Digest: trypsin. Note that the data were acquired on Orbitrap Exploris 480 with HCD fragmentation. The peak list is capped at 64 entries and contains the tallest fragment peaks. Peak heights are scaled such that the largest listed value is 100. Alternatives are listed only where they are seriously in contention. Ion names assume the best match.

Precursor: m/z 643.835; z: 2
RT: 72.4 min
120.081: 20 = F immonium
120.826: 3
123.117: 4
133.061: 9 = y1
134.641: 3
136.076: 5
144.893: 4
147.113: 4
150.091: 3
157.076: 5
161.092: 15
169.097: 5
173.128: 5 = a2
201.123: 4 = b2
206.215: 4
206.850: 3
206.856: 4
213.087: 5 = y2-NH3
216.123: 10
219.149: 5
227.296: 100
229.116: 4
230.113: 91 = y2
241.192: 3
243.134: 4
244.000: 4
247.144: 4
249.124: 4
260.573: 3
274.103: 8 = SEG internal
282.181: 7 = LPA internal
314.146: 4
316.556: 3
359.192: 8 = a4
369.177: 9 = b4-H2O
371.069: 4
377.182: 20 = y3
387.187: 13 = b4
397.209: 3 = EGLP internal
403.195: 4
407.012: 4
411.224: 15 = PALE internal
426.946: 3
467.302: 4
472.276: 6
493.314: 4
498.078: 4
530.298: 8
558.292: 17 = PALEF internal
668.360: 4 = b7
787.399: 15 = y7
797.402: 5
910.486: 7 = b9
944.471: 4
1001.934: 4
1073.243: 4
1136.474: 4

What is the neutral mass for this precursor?
The m/z less the proton mass (1.00728), all multiplied by 2, is 1285.655 Da.

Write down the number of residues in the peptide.
It contains 12 residues.

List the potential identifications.
ISEGLPALEFPN
Estimated confidence: very high